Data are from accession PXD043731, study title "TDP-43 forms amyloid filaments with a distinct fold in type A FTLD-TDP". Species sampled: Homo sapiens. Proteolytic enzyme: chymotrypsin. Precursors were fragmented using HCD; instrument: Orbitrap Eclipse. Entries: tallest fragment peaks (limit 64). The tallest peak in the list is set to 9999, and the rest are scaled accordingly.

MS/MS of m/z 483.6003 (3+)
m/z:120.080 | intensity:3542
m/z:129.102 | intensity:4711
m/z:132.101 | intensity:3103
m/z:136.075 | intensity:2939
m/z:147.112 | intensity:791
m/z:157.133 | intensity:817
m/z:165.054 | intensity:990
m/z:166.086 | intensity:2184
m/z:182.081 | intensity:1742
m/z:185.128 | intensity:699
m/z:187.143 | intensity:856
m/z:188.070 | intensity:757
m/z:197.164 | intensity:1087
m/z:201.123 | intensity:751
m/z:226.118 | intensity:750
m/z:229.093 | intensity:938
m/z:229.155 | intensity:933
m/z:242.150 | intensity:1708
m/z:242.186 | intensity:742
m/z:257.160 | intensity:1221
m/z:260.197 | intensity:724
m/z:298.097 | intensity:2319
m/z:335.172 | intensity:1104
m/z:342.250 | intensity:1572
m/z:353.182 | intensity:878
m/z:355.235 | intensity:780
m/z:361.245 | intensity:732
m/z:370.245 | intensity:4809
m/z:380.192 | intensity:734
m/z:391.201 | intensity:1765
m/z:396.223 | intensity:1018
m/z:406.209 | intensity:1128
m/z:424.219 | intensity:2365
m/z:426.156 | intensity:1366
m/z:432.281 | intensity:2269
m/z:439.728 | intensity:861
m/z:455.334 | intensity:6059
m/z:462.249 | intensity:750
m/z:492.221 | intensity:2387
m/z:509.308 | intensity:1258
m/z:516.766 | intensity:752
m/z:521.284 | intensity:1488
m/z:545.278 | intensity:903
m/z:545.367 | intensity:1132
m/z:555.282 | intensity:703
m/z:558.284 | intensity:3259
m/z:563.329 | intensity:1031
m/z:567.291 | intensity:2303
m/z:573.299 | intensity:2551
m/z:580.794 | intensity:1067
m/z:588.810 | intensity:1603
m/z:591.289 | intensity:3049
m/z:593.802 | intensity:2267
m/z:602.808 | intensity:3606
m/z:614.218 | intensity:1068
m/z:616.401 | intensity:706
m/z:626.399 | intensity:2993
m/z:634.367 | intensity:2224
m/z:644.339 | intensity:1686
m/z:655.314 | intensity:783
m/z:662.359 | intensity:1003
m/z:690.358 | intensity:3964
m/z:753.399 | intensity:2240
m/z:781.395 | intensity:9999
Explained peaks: y(1) (132.10); internal PPGT (353.18); b(7)++ (391.20); internal PPGTA (424.22); b(8)++ (439.73); b(10)++ (516.77); b(11)-H2O++ (558.28); b(11)++ (567.29); b(5) (573.30); b(12)-H2O++ (593.80); b(12)++ (602.81); b(6) (644.34); a(7) (753.40); b(7) (781.40)
Likeliest peptide: RSITDAHPPGTAIL
Estimated probability: 0.99
Alternative assignments: none in contention
Modified residues: none | Chemical formula: C63H105N19O20 | Error: +0.5 ppm | Share of listed intensity explained: 32% | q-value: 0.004 | Protein match: Vacuolar protein sorting-associated protein 8 homolog (VPS8, Q8N3P4) | Location: 235-248 | Residues the ladder does not order: R1-D5, P9-G10